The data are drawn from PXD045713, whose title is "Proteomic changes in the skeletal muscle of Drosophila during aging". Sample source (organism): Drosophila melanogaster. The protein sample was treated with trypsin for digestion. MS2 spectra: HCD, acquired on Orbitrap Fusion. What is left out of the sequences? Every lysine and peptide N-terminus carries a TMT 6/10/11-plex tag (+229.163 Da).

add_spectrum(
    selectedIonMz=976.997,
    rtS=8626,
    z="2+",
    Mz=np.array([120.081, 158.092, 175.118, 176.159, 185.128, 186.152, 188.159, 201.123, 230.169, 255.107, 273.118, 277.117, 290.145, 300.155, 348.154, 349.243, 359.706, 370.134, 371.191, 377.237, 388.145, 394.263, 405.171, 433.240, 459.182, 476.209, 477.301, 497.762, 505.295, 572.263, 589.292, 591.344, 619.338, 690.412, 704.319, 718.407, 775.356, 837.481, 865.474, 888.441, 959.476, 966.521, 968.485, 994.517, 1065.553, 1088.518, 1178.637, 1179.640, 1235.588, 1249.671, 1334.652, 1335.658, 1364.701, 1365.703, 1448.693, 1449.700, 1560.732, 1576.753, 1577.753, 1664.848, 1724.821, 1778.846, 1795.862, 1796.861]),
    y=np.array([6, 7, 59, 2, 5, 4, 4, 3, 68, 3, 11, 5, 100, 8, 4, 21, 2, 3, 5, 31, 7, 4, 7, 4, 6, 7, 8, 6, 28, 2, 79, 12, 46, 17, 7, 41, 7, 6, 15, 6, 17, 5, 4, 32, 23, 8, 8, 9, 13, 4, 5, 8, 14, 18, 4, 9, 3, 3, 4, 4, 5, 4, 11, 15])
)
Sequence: FQNVFEALADIADDR
Probability correct: 0.99
Bonds covered: 14 of 14 | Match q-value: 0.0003 | Protein: Nuclear pore complex protein Nup133 (Nup133, Q9VCW3) | Neutral mass: 1951.979 Da | Stretches of unproven order: none
Ion assignments: y1 at 175.118 | y2 at 290.145 | y3 at 405.171 | y4 at 476.209 | y5 at 589.292 | y6 at 704.319 | y7 at 775.356 | y8 at 888.441 | y9 at 959.476 | y10 at 1088.518 | y11 at 1235.588 | y12 at 1334.652 | y13 at 1448.693 | y14 at 1576.753 | b1 at 377.237 | b2 at 505.295 | b3 at 619.338 | b4 at 718.407 | b5 at 865.474 | b6 at 994.517 | b7 at 1065.553 | b8 at 1178.637 | b9 at 1249.671 | b10 at 1364.701 | y1-NH3 at 158.092 | y2-NH3 at 273.118 | y3-NH3 at 388.145 | y4-NH3 at 459.182 | y5-NH3 at 572.263 | a1 at 349.243 | a2 at 477.301 | a3 at 591.344 | a4 at 690.412 | a5 at 837.481 | a6 at 966.521 | p-NH3++ at 968.485 | AL internal at 185.128 | FE internal at 277.117 | LAD internal at 300.155 | FEA internal at 348.154 | ALAD internal at 371.191 | Imm-F at 120.081 | intact tag at 230.169 | b8 13C at 1179.640 | y12 13C at 1335.658 | b10 13C at 1365.703 | y14 13C at 1577.753